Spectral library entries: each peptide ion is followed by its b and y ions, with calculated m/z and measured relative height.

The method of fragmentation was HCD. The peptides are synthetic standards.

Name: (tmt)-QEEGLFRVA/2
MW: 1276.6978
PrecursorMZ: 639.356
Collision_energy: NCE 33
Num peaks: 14
189.123 7 y2
345.224 5 y3
358.229 22 b1
487.271 20 b2
492.293 4 y4
545.298 100 b7^2
594.832 31 b8^2
616.314 30 b3
662.398 34 y6
673.335 17 b4
786.419 46 b5
791.441 21 y7
920.484 20 y8
933.488 14 b6

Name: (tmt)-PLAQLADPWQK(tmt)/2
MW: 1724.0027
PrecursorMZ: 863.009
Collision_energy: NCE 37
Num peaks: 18
327.223 2 b1
376.276 28 y1
440.307 30 b2
504.334 20 y2
511.344 30 b3
639.403 37 b4
690.414 8 y3
752.487 18 b5
787.466 100 y4
823.524 11 b6
902.493 7 y5
938.551 51 b7
973.530 6 y6
1086.615 4 y7
1214.673 2 y8
1221.683 1 b9
1285.710 3 y9
1349.741 1 b10

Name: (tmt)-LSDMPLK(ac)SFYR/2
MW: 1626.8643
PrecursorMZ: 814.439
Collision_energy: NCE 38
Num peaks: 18
175.119 52 y1
338.182 8 y2
343.254 48 b1
430.286 13 b2
485.251 4 y3
545.313 100 b3
572.283 6 y4
676.354 22 b4
727.384 1 b10^2
742.388 3 y5
773.406 3 b5
855.472 1 y6
886.491 6 b6
952.525 9 y7
1056.596 2 b7
1083.566 9 y8
1285.625 1 y10
1453.760 1 b10

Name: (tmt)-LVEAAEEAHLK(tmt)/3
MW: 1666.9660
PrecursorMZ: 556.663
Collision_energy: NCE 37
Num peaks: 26
313.713 51 y3^2
343.254 12 b1
349.232 13 y4^2
376.276 74 y1
413.753 4 y5^2
442.323 11 b2
478.274 3 y6^2
489.360 100 y2
513.793 2 y7^2
549.311 3 y8^2
571.365 23 b3
590.314 12 b9^2
613.833 2 y9^2
626.419 36 y3
642.402 36 b4
646.856 3 b10^2
663.367 3 y10^2
697.456 14 y4
713.440 41 b5
826.498 6 y5
842.482 42 b6
955.541 4 y6
971.525 41 b7
1026.578 3 y7
1042.562 39 b8
1097.615 2 y8

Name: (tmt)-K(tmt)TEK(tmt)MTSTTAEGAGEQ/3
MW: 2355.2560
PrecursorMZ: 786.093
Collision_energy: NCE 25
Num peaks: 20
147.076 67 y1
276.119 8 y2
333.140 16 y3
404.178 8 y4
409.263 1 b3^2
461.199 16 y5
587.892 3 b4^2
590.242 4 y6
653.412 3 b5^2
661.279 4 y7
703.936 4 b6^2
747.452 5 b7^2
797.976 9 b8^2
848.500 18 b9^2
884.018 32 b10^2
948.539 61 b11^2
977.050 37 b12^2
1012.569 75 b13^2
1041.079 45 b14^2
1105.601 100 b15^2

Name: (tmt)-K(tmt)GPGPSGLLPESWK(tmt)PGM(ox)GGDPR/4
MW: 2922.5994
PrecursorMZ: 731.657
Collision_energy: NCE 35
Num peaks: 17
175.119 9 y1
272.172 100 y2
322.728 1 b2^2
399.766 2 b4^2
491.808 2 b6^2
520.319 8 b7^2
576.861 24 b8^2
587.428 2 b1
633.403 28 b9^2
708.092 6 b14^3
746.450 3 b11^2
789.966 2 b12^2
802.351 1 y8
884.819 11 b20^3
1061.635 4 b14^2
1152.714 3 b8
1265.798 5 b9

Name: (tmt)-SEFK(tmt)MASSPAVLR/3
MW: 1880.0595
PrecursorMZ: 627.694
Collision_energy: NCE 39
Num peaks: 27
175.119 100 y1
278.184 2 y5^2
288.203 8 y2
317.202 15 b1
387.271 4 y3
446.245 27 b2
458.309 2 y4
475.789 30 b4^2
541.309 25 b5^2
555.361 19 y5
576.828 21 b6^2
593.313 8 b3
620.344 29 b7^2
642.393 11 y6
644.884 8 y10^2
663.860 68 b8^2
712.386 8 b9^2
718.418 16 y11^2
729.425 17 y7
747.905 88 b10^2
782.940 11 y12^2
797.439 23 b11^2
800.462 18 y8
853.981 18 b12^2
931.503 16 y9
1239.681 2 b7
1494.803 3 b10

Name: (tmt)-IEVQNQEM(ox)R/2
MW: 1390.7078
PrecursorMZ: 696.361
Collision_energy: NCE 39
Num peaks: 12
175.119 60 y1
322.154 22 y2
343.254 62 b1
472.297 100 b2
571.365 73 b3
693.298 3 y5
699.424 76 b4
813.467 45 b5
920.425 4 y7
941.525 39 b6
1049.468 6 y8
1070.568 47 b7